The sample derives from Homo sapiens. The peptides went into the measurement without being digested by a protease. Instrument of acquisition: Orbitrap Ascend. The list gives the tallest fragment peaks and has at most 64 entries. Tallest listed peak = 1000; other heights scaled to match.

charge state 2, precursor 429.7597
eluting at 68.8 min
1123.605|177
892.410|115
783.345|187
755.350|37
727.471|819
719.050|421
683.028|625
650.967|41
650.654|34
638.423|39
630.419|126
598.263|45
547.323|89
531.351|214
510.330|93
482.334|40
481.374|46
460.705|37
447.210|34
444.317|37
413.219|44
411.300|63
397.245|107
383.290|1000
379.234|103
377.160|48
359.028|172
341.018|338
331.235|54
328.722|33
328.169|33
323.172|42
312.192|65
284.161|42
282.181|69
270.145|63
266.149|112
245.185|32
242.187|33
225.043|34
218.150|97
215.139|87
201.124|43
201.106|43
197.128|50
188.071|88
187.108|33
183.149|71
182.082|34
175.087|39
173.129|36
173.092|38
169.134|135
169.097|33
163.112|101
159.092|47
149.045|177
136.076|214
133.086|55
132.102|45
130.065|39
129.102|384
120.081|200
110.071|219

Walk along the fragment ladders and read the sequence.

Neutral precursor mass: 857.505 Da, from m/z 429.7597 at charge 2+.

y series, read from the C-terminus, beginning at water plus a proton (19.018):
y2 218.150: +199.132 = a gap, perhaps A + K
y3 331.235: +113.085 = L/I
y4 444.317: +113.082 = L/I
y5 531.351: +87.034 = S
y6 630.419: +99.068 = V
y7 727.471: +97.052 = P
What is left from the last y ion to MH+: 131.04 = M

Together the steps give MPVSLL{199.132}, with each open stretch written as its mass. L stands for leucine or isoleucine, which have the same mass.

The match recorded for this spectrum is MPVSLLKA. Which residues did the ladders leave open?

The gap of 199.132 is KA, calculated 199.132.
Peptide mass: 857.504 Da (calculated).

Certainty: near certain
Ions assigned: a2 = 201.11, y2-NH3 = 201.12, y2 = 218.15, b3 = 328.17, y3 = 331.24, y4 = 444.32, y5 = 531.35, y6 = 630.42, y7 = 727.47